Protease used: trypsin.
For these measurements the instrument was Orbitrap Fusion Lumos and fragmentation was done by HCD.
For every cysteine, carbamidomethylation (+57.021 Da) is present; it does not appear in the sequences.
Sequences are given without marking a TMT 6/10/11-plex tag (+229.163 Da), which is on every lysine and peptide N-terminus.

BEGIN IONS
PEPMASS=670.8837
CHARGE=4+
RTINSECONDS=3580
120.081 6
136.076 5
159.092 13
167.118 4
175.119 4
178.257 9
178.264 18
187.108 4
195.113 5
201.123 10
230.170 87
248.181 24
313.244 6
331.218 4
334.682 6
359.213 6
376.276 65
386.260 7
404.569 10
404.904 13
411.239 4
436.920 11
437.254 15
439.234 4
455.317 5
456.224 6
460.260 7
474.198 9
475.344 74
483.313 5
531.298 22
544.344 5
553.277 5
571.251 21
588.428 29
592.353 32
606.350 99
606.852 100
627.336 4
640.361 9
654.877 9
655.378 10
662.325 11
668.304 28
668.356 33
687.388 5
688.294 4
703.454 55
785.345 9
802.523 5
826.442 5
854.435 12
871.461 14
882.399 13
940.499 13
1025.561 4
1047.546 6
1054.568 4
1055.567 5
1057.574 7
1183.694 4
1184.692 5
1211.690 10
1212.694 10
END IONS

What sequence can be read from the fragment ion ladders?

At charge 4+, a precursor m/z of 670.8837 gives a neutral mass of 2679.506 Da.

y ladder, starting at 19.018 for water plus a proton, read from the C-terminus:
y1 376.276: +357.258 = K(+229.16)
y2 475.344: +99.068 = V
y3 588.428: +113.084 = L/I
y4 703.454: +115.026 = D
y5 802.523: +99.069 = V
Beyond the last y ion, up to the whole peptide (MH+): 1877.99 = a gap of unknown composition

We read the b series from the N-terminus, starting from a proton (1.007):
b1 359.213: +358.206 = E with the terminal +229.16
b2 460.260: +101.047 = T
b3 531.298: +71.038 = A
b4 668.356: +137.058 = H
b5 854.435: +186.079 = W
b6 1211.690: +357.255 = K(+229.16)

Across the two ladders, b 1211.690 to the complement of y 802.523: 667.31 = a gap of unknown composition

So far the sequence reads ETAHWK{667.31}VDLVK, with masses in place of the unread parts. Leu and Ile weigh the same, so both are written L.

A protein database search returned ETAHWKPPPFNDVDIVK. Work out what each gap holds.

The gap of 667.31 is PPPFND, calculated 667.297.
The whole peptide comes to 2679.499 Da, against 2679.506 measured.

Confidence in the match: near certain, 99%
Peak assignments:
376.276 → y1
475.344 → y2
588.428 → y3
703.454 → y4
802.523 → y5
359.213 → b1
460.260 → b2
531.298 → b3
668.356 → b4
334.682 → b4++
854.435 → b5
1211.690 → b6
606.350 → b6++
404.569 → b6+++
654.877 → b7++
436.920 → b7+++
331.218 → a1
640.361 → a4
826.442 → a5
1183.694 → a6
167.118 → int. PP-CO
195.113 → int. PP
439.234 → int. PPPF
455.317 → int. KP
456.224 → int. PPFN
474.198 → int. PFND
544.344 → int. WK
553.277 → int. PPPFN
571.251 → int. PPFND
668.304 → int. PPPFND
688.294 → int. PFNDVD
120.081 → immonium F
159.092 → immonium W
230.170 → intact tag
404.904 → b6+++ isotope
437.254 → b7+++ isotope
606.852 → b6++ isotope
655.378 → b7++ isotope
1184.692 → a6 isotope
1212.694 → b6 isotope